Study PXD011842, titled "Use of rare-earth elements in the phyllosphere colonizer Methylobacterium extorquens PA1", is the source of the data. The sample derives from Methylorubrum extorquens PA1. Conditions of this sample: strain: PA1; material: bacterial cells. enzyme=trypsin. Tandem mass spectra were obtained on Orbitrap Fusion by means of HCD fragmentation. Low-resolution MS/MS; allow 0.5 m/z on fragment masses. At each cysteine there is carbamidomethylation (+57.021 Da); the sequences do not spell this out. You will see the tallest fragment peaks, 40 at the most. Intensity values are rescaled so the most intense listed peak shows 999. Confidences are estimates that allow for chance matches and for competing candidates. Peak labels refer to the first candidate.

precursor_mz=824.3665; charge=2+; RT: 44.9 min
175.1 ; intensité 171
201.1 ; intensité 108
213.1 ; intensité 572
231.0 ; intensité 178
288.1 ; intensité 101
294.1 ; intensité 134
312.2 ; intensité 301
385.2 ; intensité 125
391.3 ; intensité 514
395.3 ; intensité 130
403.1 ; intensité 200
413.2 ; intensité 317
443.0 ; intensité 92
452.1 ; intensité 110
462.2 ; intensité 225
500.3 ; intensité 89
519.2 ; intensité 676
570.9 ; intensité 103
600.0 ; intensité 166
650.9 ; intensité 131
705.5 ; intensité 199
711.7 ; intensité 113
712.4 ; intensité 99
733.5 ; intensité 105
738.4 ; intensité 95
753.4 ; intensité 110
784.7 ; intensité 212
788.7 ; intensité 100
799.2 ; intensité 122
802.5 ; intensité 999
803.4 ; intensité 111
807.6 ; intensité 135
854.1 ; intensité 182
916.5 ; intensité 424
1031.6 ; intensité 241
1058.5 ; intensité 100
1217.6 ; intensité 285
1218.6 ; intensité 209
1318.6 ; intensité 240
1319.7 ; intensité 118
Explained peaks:
m/z 802.5: y7
m/z 519.2: y5
m/z 213.1: b2-H2O
m/z 391.3: y3
m/z 916.5: y8
m/z 413.2: b4-H2O
m/z 312.2: b3-H2O
m/z 1217.6: y11
m/z 1031.6: y9
m/z 1318.6: y12
m/z 462.2: y4
m/z 1218.6: y11 isotope
m/z 705.5: y6
m/z 231.0: b2
m/z 175.1: y1
m/z 650.9: y12-H2O 2+
m/z 1319.7: y12 isotope
m/z 803.4: y7 isotope
Match: ETVTGEDNPWGASER, 0.99
Mods: none
Chemical formula: C68H102N20O28
Theoretical neutral mass: 1646.7172 Da
Backbone bonds with an ion: 11 of 14
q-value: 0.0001
Precursor neutral mass: 1646.718 Da